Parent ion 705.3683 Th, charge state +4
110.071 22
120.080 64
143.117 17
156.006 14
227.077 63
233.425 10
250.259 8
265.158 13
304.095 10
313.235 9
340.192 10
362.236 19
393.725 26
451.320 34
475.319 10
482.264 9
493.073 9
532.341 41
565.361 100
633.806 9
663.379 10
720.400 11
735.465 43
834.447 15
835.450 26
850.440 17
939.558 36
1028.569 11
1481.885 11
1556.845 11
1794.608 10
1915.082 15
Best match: [TMTpro]-GIGMGNLGPAGM[Oxidation]GM[Oxidation]EGIGFGINK[TMTpro]
Posterior probability: 0.70
Other contenders: [TMTpro]-GIGM[Oxidation]GNLGPAGM[Oxidation]GMEGIGFGINK[TMTpro] (0.10); [TMTpro]-GIGM[Oxidation]GNLGPAGMGM[Oxidation]EGIGFGINK[TMTpro] (0.10)
Protein: Heterogeneous nuclear ribonucleoprotein M (Hnrnpm, Q62826) | Species: Rattus norvegicus | Measured neutral mass: 2817.444 Da
Ion assignments for the leading candidate: 451.320 y1 +K[TMTpro], 565.361 y2 +N, 735.465 y4 +GI, 939.558 y6 +GF, 362.236 b1 +[TMTpro]-G, 475.319 b2 +I, 532.341 b3 +G, 663.379 b4 +M, 720.400 b5 +G, 834.447 b6 +N, 120.080 imm F

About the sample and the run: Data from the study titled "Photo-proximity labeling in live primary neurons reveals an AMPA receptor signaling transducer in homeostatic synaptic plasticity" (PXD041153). Organism of origin: Rattus norvegicus. The sample: material: primary neurons. The peptides result from digestion with trypsin. Acquired on Orbitrap Exploris 480. Charge deconvolution was applied to those fragments whose charge was readable.